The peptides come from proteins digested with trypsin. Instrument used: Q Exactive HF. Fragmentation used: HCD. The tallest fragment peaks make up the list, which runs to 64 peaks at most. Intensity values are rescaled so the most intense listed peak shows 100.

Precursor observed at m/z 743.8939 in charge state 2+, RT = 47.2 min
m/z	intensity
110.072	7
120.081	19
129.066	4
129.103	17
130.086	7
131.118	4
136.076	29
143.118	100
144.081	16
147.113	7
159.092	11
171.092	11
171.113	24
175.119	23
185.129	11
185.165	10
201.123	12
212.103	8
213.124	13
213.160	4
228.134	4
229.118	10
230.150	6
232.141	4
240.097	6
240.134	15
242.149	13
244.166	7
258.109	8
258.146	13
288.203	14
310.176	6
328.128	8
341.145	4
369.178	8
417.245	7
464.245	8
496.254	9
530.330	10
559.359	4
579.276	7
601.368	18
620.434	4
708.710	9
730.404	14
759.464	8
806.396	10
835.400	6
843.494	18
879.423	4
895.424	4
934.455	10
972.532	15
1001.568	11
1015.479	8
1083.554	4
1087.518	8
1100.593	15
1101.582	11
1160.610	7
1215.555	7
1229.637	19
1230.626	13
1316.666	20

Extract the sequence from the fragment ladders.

Precursor (2+) at m/z 743.8939: neutral mass 1485.773 Da.

y series from the C-terminal end, starting value H2O + H+ (19.018):
y1 175.119: +156.101 = R
y2 288.203: +113.084 = L/I
y3 417.245: +129.042 = E
y4 530.330: +113.085 = L/I
y5 601.368: +71.038 = A
y6 730.404: +129.036 = E
y7 843.494: +113.090 = L/I
y8 972.532: +129.038 = E
y9 1100.593: +128.061 = Q
y10 1229.637: +129.044 = E
y11 1316.666: +87.029 = S
What remains between the final y ion and the whole peptide (MH+)? 170.11 = L/I with the terminal +57.02

b series | from N-terminus | start H+ (1.007):
b1 171.113: +170.106 = L/I with the terminal +57.02
b2 258.146: +87.033 = S

The peptide [Carbamidomethyl]-LSEQELEALELR is the match, with a theoretical mass of 1485.767 Da. The ladders do not distinguish L from I.

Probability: 85%
Peak assignments:
143.12,a1
171.11,b1
175.12,y1
185.13,int. AL
230.15,a2
240.10,int. EQ-H2O
240.13,b2-H2O
258.11,int. EQ
258.15,b2
288.20,y2
369.18,b3-H2O
417.25,y3
530.33,y4
601.37,y5
730.40,y6
843.49,y7
972.53,y8
1100.59,y9
1229.64,y10
1316.67,y11